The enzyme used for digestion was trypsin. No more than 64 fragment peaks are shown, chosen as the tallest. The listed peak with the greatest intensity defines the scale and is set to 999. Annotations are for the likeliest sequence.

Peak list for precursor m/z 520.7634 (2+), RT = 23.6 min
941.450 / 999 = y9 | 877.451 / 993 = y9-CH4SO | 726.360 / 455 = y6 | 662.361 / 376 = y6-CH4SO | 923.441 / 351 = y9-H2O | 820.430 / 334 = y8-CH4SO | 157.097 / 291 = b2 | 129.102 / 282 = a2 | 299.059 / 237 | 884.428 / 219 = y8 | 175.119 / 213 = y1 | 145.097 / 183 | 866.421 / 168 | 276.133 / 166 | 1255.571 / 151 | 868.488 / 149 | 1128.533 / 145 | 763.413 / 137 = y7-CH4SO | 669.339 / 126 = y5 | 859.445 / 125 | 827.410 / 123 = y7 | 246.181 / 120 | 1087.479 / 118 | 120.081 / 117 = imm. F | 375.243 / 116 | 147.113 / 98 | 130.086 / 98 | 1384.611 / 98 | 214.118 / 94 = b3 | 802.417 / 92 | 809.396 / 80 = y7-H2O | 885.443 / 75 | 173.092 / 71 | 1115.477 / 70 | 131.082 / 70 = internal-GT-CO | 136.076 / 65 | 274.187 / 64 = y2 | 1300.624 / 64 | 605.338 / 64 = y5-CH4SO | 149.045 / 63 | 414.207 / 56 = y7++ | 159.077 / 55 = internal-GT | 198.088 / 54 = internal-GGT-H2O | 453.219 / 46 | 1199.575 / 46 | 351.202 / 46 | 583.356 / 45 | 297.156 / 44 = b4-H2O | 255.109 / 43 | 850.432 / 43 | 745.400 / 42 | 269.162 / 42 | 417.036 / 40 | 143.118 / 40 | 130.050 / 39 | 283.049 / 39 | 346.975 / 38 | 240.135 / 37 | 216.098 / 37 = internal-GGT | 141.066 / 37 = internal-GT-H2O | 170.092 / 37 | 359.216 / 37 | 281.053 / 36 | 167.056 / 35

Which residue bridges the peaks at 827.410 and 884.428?
Difference 57.018, in line with glycine (G) (residue mass 57.021).

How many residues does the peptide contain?
Residues: 10.

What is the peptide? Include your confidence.
VGGTGM[+15.9949]FTVR
Confidence: 99%

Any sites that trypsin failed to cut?
Count: 0.

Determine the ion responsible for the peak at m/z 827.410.
What appears at m/z 827.410 is y7, namely the last 7 residues (TGMFTVR), charge 1+.